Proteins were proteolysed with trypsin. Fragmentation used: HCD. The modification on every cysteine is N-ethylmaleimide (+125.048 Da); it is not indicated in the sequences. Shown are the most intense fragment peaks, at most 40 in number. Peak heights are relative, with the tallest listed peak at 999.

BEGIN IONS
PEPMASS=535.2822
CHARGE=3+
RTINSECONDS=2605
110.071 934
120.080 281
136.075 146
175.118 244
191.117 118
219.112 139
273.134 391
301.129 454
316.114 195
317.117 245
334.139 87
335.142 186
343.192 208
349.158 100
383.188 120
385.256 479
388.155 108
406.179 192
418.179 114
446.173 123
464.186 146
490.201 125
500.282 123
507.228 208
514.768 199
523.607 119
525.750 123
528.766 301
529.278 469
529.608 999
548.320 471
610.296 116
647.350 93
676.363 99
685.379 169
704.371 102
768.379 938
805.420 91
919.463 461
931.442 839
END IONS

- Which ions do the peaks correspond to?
  110.071 [immonium H]; 120.080 [immonium F]; 136.075 [immonium Y]; 175.118 [y1]; 273.134 [HY-28 internal]; 301.129 [HY internal]; 343.192 [y5(2+)]; 385.256 [y3]; 500.282 [b4]; 528.766 [b9(2+)]; 529.278 [prec-18(3+)]; 529.608 [prec-17(3+)]; 548.320 [y4]; 610.296 [b10(2+)]; 647.350 [b5]; 685.379 [y5]; 704.371 [b6]; 805.420 [b7]; 919.463 [b8]

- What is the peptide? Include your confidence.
  1. RETLFGTNHYPLR, very strong, 99%

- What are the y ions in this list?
  y1, y3, y4 and y5.

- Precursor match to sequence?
  The calculated m/z comes out at 535.2828, for an error of -1.2 ppm.

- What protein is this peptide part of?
  RHTO0S05e07756g1_1 (RHTO0S_05e07756g, A0A061AT63, Rhodotorula toruloides), residues 380 to 392 (shared; other genes: 2).